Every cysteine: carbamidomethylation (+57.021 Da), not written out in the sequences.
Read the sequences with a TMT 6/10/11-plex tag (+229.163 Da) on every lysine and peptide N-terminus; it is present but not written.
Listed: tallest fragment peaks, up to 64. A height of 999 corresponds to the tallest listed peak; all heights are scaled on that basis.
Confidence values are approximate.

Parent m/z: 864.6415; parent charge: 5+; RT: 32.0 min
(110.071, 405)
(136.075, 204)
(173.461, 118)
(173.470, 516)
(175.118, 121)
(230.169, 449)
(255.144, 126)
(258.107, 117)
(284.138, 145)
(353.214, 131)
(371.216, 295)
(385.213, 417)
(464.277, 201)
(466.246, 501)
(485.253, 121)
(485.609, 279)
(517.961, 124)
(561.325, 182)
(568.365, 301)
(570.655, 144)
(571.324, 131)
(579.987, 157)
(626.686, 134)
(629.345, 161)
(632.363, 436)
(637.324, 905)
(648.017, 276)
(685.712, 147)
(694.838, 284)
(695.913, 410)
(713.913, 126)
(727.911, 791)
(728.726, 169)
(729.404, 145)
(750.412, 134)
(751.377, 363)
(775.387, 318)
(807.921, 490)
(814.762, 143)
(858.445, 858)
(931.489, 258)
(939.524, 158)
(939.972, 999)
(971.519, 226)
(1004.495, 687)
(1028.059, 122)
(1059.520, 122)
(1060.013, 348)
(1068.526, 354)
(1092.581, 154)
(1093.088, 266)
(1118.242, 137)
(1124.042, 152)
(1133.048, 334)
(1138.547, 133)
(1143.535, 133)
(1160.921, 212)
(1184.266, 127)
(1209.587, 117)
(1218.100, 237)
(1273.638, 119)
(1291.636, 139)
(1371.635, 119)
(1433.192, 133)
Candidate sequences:
1. LM(+15.99)AAHAEQKPWFGLEQEYTLLDLNDRPYGWPR [0.90]
Modified residues: oxidation on M2 | Molecular formula: C193[13C]8H298N48[15N]2O54S | Theoretical neutral mass: 4318.2039 Da | Share of listed intensity explained: 80% | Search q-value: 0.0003 | From protein: Glutamine synthetase (CTHT_0062540, G0SE59) | Neutral mass: 4318.171 Da | Stretches of unproven order: L1-A3, A6-E7, Q8-K9, L23-D25, P27-P31
Peaks accounted for:
110.07  immonium H
136.08  immonium Y
175.12  y1
230.17  cleaved tag
255.14  y2-NH3
258.11  internal EQ
284.14  internal PW
385.21  b5(2+)
466.25  y7(2+)
485.25  b7(2+)
485.61  b9(3+)
517.96  b10(3+)
561.33  b3
568.37  b4-CH4SO
579.99  b11(3+)
632.36  b4
637.32  y10(2+)
648.02  b13(3+)
685.71  b14(3+)
694.84  y11(2+)
727.91  b9(2+)
728.73  b15(3+)
751.38  y12(2+)
775.39  y6
807.92  y13(2+)
858.45  y14(2+)
931.49  y7
939.97  y15(2+)
971.52  b13(2+)
1004.50  y16(2+)
1028.06  b14(2+)
1059.52  y17-H2O(2+)
1060.01  y17-NH3(2+)
1068.53  y17(2+)
1092.58  b15(2+)
1093.09  b15(2+) M+1
1124.04  y18-H2O(2+)
1133.05  y18(2+)
1143.54  y9-NH3
1184.27  y27(3+)
1209.59  y20-NH3(2+)
1218.10  y20(2+)
1273.64  y10
1291.64  y21(2+)
1371.64  y11-NH3
1433.19  y23(2+)

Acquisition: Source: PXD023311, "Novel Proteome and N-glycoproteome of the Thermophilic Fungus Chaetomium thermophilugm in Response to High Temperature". The sample derives from Thermochaetoides thermophila. Experimental condition: strain: CGMCC 3.17990; material: mycelium; medium: CCM medium; time: 3 days growth; temperature: 30, 50 and 55 °C mixed in one TMT set; fraction: 12. Proteins were digested with trypsin. Fragment spectra were generated by HCD and measured on Q Exactive Plus.